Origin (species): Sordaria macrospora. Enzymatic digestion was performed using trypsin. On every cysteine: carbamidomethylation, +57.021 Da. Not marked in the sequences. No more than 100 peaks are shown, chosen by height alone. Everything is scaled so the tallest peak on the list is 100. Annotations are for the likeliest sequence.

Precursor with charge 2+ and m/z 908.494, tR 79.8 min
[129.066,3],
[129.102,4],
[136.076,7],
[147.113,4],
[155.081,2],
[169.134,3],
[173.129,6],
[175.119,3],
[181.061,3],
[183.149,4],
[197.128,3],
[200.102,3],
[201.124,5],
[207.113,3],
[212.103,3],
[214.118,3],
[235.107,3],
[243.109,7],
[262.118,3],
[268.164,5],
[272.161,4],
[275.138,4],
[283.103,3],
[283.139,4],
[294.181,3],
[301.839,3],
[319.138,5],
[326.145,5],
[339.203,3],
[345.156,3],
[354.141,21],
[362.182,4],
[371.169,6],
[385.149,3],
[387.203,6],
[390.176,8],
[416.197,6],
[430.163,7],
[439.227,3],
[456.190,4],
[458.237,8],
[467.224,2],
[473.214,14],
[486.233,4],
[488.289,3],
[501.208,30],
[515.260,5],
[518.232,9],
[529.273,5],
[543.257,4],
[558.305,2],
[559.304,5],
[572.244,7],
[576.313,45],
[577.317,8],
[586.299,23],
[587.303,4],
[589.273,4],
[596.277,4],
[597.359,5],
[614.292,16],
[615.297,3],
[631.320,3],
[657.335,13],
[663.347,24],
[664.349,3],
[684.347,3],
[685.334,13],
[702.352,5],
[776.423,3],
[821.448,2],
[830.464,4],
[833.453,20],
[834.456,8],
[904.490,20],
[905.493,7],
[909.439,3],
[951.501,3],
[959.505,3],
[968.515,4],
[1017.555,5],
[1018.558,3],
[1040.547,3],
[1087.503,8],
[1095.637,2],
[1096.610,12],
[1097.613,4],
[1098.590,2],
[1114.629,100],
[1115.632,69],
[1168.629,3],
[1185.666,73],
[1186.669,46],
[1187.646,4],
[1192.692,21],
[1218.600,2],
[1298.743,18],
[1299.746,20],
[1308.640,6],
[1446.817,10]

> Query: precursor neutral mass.
1814.973 Da, calculated as (m/z − 1.00728) × 2.

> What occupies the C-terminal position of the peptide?
The residue is lysine (K).

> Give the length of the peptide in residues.
19 residues in total.

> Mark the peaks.
129.066 [b2], 129.102 [y1-H2O], 147.113 [y1], 173.129 [internal-LS-CO], 200.102 [b3], 201.124 [internal-LS], 212.103 [internal-PN], 243.109 [internal-AGN], 262.118 [internal-NF], 283.139 [internal-PNA], 294.181 [y2], 319.138 [internal-GNF], 339.203 [internal-PIAG], 354.141 [b5-NH3], 371.169 [b5], 390.176 [internal-AGNF], 501.208 [b6-NH3], 518.232 [b6], 576.313 [y5], 577.317 [y5+i], 614.292 [b7-NH3], 615.297 [b7-NH3+i], 631.320 [b7], 663.347 [y6], 664.349 [y6+i], 684.347 [b8-H2O], 685.334 [b8-NH3], 702.352 [b8], 776.423 [y7], 833.453 [y8], 834.456 [y8+i], 904.490 [y9], 905.493 [y9+i], 1017.555 [y10], 1018.558 [y10+i], 1040.547 [b12], 1096.610 [y11-H2O], 1097.613 [y11-H2O+i], 1114.629 [y11], 1115.632 [y11+i], 1168.629 [y12-NH3], 1185.666 [y12], 1186.669 [y12+i], 1298.743 [y13], 1299.746 [y13+i]

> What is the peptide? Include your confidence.
GAAGNFIAPIAGLSPNAFK (confident)